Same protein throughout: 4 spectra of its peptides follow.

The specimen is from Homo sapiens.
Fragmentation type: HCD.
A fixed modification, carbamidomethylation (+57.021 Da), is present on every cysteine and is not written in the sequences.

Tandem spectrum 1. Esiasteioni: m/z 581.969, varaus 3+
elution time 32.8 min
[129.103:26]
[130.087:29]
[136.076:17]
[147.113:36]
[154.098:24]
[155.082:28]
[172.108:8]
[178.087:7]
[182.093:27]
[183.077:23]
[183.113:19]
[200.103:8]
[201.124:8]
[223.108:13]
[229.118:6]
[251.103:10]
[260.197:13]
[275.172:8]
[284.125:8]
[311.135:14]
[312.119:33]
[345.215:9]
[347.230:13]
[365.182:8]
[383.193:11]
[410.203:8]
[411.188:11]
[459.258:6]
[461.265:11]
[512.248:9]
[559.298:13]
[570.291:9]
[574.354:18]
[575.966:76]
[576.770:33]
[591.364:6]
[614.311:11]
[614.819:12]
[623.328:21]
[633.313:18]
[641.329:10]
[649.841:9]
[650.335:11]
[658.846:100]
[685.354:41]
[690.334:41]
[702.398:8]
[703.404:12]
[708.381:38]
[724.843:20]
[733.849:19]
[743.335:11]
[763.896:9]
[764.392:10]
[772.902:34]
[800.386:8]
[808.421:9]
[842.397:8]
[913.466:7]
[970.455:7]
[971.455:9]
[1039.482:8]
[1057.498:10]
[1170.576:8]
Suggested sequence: QAEVAQREEELNSLK, probability 99%
Explained peaks:
[129.103:26] y1-H2O
[130.087:29] y1-NH3
[136.076:17] none
[147.113:36] y1
[154.098:24] none
[155.082:28] none
[172.108:8] a2
[178.087:7] none
[182.093:27] b2-H2O
[183.077:23] b2-NH3
[183.113:19] int. SL-H2O
[200.103:8] b2
[201.124:8] int. SL
[223.108:13] none
[229.118:6] int. EV
[251.103:10] none
[260.197:13] y2
[275.172:8] none
[284.125:8] none
[311.135:14] b3-H2O
[312.119:33] b3-NH3
[345.215:9] none
[347.230:13] y3
[365.182:8] none
[383.193:11] none
[410.203:8] b4-H2O
[411.188:11] b4-NH3
[459.258:6] none
[461.265:11] none
[512.248:9] b9-H2O++
[559.298:13] y9++
[570.291:9] none
[574.354:18] y5
[575.966:76] parent-H2O+++
[576.770:33] b10-H2O++
[591.364:6] none
[614.311:11] none
[614.819:12] y10-NH3++
[623.328:21] y10++
[633.313:18] b11-H2O++
[641.329:10] none
[649.841:9] y11-H2O++
[650.335:11] y11-NH3++
[658.846:100] y11++
[685.354:41] none
[690.334:41] b12-H2O++
[702.398:8] none
[703.404:12] y6
[708.381:38] y12++
[724.843:20] none
[733.849:19] b13-H2O++
[743.335:11] none
[763.896:9] y13-H2O++
[764.392:10] y13-NH3++
[772.902:34] y13++
[800.386:8] none
[808.421:9] y14++
[842.397:8] none
[913.466:7] none
[970.455:7] none
[971.455:9] none
[1039.482:8] none
[1057.498:10] none
[1170.576:8] none

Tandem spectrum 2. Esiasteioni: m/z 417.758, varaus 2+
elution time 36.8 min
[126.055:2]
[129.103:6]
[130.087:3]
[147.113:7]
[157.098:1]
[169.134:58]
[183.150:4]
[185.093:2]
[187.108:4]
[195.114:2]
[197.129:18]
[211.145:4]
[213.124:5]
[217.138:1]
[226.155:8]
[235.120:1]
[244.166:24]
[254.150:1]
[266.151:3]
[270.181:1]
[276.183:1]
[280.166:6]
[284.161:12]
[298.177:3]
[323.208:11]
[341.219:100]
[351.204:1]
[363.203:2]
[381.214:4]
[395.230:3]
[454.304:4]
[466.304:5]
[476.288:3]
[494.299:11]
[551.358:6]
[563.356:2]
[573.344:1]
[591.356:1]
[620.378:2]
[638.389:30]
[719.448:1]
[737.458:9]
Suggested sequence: PVSPLPPK, probability 99%
Explained peaks:
[126.055:2] none
[129.103:6] y1-H2O
[130.087:3] y1-NH3
[147.113:7] y1
[157.098:1] int. SP-CO
[169.134:58] a2
[183.150:4] int. PL-CO
[185.093:2] int. SP
[187.108:4] int. VS
[195.114:2] int. PP
[197.129:18] b2
[211.145:4] int. PL
[213.124:5] none
[217.138:1] none
[226.155:8] y2-H2O
[235.120:1] none
[244.166:24] y2
[254.150:1] none
[266.151:3] b3-H2O
[270.181:1] none
[276.183:1] y5++
[280.166:6] int. SPL-H2O
[284.161:12] b3
[298.177:3] int. SPL
[323.208:11] y3-H2O
[341.219:100] y3
[351.204:1] none
[363.203:2] b4-H2O
[381.214:4] b4
[395.230:3] int. SPLP
[454.304:4] y4
[466.304:5] a5
[476.288:3] b5-H2O
[494.299:11] b5
[551.358:6] y5
[563.356:2] a6
[573.344:1] b6-H2O
[591.356:1] b6
[620.378:2] y6-H2O
[638.389:30] y6
[719.448:1] y7-H2O
[737.458:9] y7

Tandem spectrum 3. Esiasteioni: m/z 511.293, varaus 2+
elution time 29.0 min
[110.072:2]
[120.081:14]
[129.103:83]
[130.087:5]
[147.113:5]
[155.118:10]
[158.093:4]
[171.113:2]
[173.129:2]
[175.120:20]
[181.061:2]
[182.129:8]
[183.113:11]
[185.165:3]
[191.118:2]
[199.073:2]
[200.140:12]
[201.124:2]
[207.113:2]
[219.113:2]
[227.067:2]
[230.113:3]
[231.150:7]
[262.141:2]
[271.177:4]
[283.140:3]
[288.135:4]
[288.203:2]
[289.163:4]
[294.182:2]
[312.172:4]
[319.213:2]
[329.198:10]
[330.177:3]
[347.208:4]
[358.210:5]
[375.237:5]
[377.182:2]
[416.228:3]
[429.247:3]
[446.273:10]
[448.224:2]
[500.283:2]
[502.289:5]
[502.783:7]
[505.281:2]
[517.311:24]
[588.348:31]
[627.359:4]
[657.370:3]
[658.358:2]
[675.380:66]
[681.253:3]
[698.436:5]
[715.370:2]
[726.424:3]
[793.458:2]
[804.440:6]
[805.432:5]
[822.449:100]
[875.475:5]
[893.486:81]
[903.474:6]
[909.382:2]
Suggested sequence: KAFSAAASLR, probability 99%
Explained peaks:
[110.072:2] none
[120.081:14] Imm-F
[129.103:83] none
[130.087:5] none
[147.113:5] none
[155.118:10] none
[158.093:4] y1-NH3
[171.113:2] none
[173.129:2] int. SL-CO
[175.120:20] y1
[181.061:2] none
[182.129:8] b2-H2O
[183.113:11] b2-NH3
[185.165:3] none
[191.118:2] int. AF-CO
[199.073:2] none
[200.140:12] b2
[201.124:2] int. SL
[207.113:2] none
[219.113:2] int. AF
[227.067:2] none
[230.113:3] int. SAA
[231.150:7] none
[262.141:2] none
[271.177:4] y2-NH3
[283.140:3] none
[288.135:4] none
[288.203:2] y2
[289.163:4] none
[294.182:2] none
[312.172:4] none
[319.213:2] a3
[329.198:10] b3-H2O
[330.177:3] none
[347.208:4] b3
[358.210:5] y3-NH3
[375.237:5] y3
[377.182:2] int. AFSA
[416.228:3] b4-H2O
[429.247:3] y4-NH3
[446.273:10] y4
[448.224:2] none
[500.283:2] y5-NH3
[502.289:5] parent-H2O++
[502.783:7] parent-NH3++
[505.281:2] b5
[517.311:24] y5
[588.348:31] y6
[627.359:4] none
[657.370:3] y7-H2O
[658.358:2] y7-NH3
[675.380:66] y7
[681.253:3] none
[698.436:5] none
[715.370:2] none
[726.424:3] none
[793.458:2] none
[804.440:6] y8-H2O
[805.432:5] none
[822.449:100] y8
[875.475:5] y9-H2O
[893.486:81] y9
[903.474:6] none
[909.382:2] none

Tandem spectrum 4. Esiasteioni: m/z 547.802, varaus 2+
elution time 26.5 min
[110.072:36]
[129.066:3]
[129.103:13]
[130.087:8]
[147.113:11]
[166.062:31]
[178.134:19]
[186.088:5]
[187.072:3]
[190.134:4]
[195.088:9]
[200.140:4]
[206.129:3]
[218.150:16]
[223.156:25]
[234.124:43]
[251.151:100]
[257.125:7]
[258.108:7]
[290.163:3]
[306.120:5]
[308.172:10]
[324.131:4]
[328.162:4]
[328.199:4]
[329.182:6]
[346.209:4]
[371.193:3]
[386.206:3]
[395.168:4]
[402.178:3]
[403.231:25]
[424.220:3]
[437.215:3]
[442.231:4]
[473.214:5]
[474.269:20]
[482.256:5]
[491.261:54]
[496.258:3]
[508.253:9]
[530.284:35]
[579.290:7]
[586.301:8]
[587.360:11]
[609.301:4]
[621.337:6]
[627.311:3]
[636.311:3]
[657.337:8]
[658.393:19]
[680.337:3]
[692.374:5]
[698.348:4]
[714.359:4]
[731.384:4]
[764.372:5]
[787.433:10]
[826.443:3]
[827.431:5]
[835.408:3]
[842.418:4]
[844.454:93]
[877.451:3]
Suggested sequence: LHGEALAGQAK, probability 99%
Explained peaks:
[110.072:36] Imm-H
[129.066:3] int. AG
[129.103:13] y1-H2O
[130.087:8] y1-NH3
[147.113:11] y1
[166.062:31] none
[178.134:19] none
[186.088:5] int. GQ
[187.072:3] int. GE
[190.134:4] none
[195.088:9] int. HG
[200.140:4] y2-H2O
[206.129:3] none
[218.150:16] y2
[223.156:25] a2
[234.124:43] none
[251.151:100] b2
[257.125:7] int. AGQ
[258.108:7] int. GEA
[290.163:3] b3-H2O
[306.120:5] int. HGE-H2O
[308.172:10] b3
[324.131:4] int. HGE
[328.162:4] int. AGQA
[328.199:4] y3-H2O
[329.182:6] y3-NH3
[346.209:4] y3
[371.193:3] int. GEAL
[386.206:3] y4-NH3
[395.168:4] int. HGEA
[402.178:3] none
[403.231:25] y4
[424.220:3] none
[437.215:3] b4
[442.231:4] none
[473.214:5] none
[474.269:20] y5
[482.256:5] y10-H2O++
[491.261:54] y10++
[496.258:3] none
[508.253:9] b5
[530.284:35] none
[579.290:7] none
[586.301:8] none
[587.360:11] none
[609.301:4] none
[621.337:6] b6
[627.311:3] none
[636.311:3] none
[657.337:8] none
[658.393:19] y7
[680.337:3] none
[692.374:5] b7
[698.348:4] none
[714.359:4] none
[731.384:4] b8-H2O
[764.372:5] none
[787.433:10] y8
[826.443:3] y9-H2O
[827.431:5] y9-NH3
[835.408:3] none
[842.418:4] none
[844.454:93] y9
[877.451:3] b9

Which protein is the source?
Adenylyltransferase and sulfurtransferase MOCS3 (MOCS3, O95396).

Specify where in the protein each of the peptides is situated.
QAEVAQREEELNSLK (11-25), PVSPLPPK (45-52), LHGEALAGQAK (127-137), KAFSAAASLR (137-146).

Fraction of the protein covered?
9%, that is 43 of 460 residues.